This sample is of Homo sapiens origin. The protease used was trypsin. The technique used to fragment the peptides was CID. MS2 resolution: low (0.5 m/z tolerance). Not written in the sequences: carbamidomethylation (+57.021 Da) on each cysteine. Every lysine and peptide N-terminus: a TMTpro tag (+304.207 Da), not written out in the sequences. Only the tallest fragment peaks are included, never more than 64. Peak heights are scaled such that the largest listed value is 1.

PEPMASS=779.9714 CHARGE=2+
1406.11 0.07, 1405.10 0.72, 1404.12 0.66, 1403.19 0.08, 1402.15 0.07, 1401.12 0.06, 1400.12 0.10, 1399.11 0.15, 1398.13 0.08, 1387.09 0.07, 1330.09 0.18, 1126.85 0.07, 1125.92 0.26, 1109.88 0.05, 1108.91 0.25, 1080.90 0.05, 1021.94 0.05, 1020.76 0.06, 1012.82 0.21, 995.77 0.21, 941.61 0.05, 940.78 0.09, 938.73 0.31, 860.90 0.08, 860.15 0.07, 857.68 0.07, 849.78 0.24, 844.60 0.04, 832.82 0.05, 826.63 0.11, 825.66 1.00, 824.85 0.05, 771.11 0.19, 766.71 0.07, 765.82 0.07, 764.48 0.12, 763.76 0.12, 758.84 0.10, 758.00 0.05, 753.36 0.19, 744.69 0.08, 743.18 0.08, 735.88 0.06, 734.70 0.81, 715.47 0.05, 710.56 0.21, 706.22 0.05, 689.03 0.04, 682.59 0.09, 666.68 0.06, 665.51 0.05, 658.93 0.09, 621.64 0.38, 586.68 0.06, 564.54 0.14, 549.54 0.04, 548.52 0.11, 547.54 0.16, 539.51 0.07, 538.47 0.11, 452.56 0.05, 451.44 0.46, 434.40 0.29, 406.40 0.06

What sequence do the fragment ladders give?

The precursor sits at m/z 779.9714 with charge 2+, so the neutral mass is 1557.928 Da.

Take water plus a proton (19.018) as the start and read the y series from the C-terminus:
y1 451.44: +432.42 = K(+304.21)
y2 564.54: +113.10 = L/I
y3 621.64: +57.10 = G
y4 734.70: +113.06 = L/I
y5 849.78: +115.08 = D
y6 1012.82: +163.04 = Y
y7 1125.92: +113.10 = L/I
From the last y ion up to MH+: 433.02 = E with the terminal +304.21

We read the b series from the N-terminus, starting from a proton (1.007):
b1 434.40: +433.39 = E with the terminal +304.21
b2 547.54: +113.14 = L/I
b3 710.56: +163.02 = Y
b4 825.66: +115.10 = D
b5 938.73: +113.07 = L/I
b6 995.77: +57.04 = G
b7 1108.91: +113.14 = L/I
The gap from the last b ion to the whole peptide (MH+, less water) is 432.01, which corresponds to K(+304.21)

Record: peptide ELYDLGLK, matched; mass 1557.926 Da, calculated. The mass differences alone cannot distinguish L from I.

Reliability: high
Interpreted peaks:
451.44	y1
564.54	y2
621.64	y3
734.70	y4
849.78	y5
1012.82	y6
1125.92	y7
434.40	b1
547.54	b2
710.56	b3
825.66	b4
938.73	b5
995.77	b6
1108.91	b7
406.40	a1
682.59	a3
1080.90	a7
771.11	prec-H2O++
452.56	y1 iso1
735.88	y4 iso1
826.63	b4 iso1
1109.88	b7 iso1
1126.85	y7 iso1